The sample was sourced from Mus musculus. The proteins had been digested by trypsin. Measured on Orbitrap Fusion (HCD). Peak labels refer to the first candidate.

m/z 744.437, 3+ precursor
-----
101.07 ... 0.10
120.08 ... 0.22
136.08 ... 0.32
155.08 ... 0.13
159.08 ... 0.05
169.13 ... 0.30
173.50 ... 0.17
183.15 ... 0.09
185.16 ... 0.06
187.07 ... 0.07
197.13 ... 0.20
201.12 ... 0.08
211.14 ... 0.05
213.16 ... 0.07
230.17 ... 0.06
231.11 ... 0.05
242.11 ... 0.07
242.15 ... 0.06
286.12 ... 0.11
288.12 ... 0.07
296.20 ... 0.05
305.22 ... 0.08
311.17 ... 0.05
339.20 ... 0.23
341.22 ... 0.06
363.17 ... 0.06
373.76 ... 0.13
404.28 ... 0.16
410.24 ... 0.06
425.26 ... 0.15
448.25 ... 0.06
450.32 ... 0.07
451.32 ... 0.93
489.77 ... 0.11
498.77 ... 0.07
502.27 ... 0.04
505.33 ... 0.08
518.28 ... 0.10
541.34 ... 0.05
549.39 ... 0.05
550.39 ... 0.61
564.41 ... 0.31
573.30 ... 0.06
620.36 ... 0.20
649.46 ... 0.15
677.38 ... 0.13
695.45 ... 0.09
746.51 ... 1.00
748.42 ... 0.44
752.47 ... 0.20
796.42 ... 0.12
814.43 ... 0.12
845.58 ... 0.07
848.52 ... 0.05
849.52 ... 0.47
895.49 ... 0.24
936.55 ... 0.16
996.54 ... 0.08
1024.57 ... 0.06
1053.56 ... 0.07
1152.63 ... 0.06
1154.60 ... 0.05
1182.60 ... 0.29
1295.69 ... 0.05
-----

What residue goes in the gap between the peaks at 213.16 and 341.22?
Peak-to-peak difference 128.06; matches glutamine (Q), residue mass 128.06.

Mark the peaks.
{"451.32": "y1", "550.39": "y2", "649.46": "y3", "746.51": "y4", "373.76": "y4++", "845.58": "y5", "213.16": "b2", "341.22": "b3", "541.34": "b5", "814.43": "b8", "1024.57": "b10", "1152.63": "b11", "410.24": "b4-H2O", "796.42": "b8-H2O", "185.16": "a2", "296.20": "VPV internal", "339.20": "PIQ internal", "363.17": "QYA internal", "502.27": "PIQY internal", "573.30": "PIQYA internal", "101.07": "immonium Q", "136.08": "immonium Y", "305.22": "intact tag"}

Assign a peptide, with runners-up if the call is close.
1. VLQSLGSEPIQYAVPVVK[+304.2071]: 99%

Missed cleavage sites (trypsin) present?
The peptide contains none.